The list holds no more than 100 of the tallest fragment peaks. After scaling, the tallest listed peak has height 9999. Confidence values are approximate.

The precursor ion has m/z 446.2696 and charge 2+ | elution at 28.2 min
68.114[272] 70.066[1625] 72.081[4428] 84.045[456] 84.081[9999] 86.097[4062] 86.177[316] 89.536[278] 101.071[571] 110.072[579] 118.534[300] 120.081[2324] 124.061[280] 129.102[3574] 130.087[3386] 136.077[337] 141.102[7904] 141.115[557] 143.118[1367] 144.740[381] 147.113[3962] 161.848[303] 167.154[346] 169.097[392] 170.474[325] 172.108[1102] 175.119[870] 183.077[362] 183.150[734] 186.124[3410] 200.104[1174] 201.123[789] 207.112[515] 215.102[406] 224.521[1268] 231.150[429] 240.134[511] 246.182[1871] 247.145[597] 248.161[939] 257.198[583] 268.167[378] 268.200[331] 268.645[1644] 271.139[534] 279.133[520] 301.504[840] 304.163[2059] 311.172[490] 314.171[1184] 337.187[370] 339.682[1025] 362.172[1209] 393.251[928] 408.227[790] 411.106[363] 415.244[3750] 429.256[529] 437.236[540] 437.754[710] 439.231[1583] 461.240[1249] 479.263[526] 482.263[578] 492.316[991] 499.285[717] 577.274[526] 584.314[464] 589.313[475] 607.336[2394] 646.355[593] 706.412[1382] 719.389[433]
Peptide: [Carbamidomethyl]-KVDVFVK (uncertain, 55%); alternatively K[Carbamidomethyl]VDVFVK (outside chance, 35%)
Observed mass: 890.525 Da
What each peak is for the leading candidate: 84.08 [Imm-K-NH3], 72.08 [Imm-V], 147.11 [y1], 129.10 [y1-H2O], 186.12 [b1], 130.09 [y1-NH3], 607.34 [y5], 120.08 [Imm-F], 246.18 [y2], 706.41 [y6], 461.24 [VDVF internal], 362.17 [DVF internal], 314.17 [VDV internal], 492.32 [y4], 393.25 [y3], 499.29 [b4], 437.75 [precursor-NH3++], 646.36 [b5], 257.20 [a2], 482.26 [b4-NH3], 268.17 [b2-NH3]

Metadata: Taxonomy: Streptomyces peucetius subsp. caesius. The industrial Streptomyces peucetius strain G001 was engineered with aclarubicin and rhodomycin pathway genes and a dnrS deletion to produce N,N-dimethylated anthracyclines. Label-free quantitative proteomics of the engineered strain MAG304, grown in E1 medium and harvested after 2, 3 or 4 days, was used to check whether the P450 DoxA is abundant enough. Proteins were subjected to digestion with trypsin. How were the spectra acquired? On Q Exactive HF, using HCD.